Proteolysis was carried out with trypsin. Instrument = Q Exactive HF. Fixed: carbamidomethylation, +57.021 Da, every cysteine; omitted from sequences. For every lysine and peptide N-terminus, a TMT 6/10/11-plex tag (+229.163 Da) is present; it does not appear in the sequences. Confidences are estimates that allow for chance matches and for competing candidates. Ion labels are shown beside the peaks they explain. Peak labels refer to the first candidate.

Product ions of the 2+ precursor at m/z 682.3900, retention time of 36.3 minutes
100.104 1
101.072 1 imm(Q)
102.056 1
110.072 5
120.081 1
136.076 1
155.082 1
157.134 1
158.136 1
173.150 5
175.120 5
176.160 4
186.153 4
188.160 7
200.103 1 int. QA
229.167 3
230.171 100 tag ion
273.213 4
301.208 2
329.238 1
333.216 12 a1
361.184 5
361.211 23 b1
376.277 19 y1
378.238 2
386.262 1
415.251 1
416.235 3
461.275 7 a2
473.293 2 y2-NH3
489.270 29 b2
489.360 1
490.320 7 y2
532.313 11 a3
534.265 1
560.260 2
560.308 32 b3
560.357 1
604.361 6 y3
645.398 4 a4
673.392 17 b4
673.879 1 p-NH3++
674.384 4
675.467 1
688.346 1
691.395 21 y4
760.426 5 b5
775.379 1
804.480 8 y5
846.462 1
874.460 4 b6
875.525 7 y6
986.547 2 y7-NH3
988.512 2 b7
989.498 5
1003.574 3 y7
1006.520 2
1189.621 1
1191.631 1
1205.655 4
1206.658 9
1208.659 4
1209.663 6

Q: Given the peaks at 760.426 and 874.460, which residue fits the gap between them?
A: A residue mass of 114.043, that of asparagine (N), matches the observed gap of 114.034.

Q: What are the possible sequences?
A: MQAISNNK (90%)

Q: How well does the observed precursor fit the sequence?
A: Referenced to the computed m/z of 682.3920, the error is -3.0 ppm.

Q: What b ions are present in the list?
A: b1, b2, b3, b4, b5, b6 and b7.

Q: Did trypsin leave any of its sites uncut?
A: None.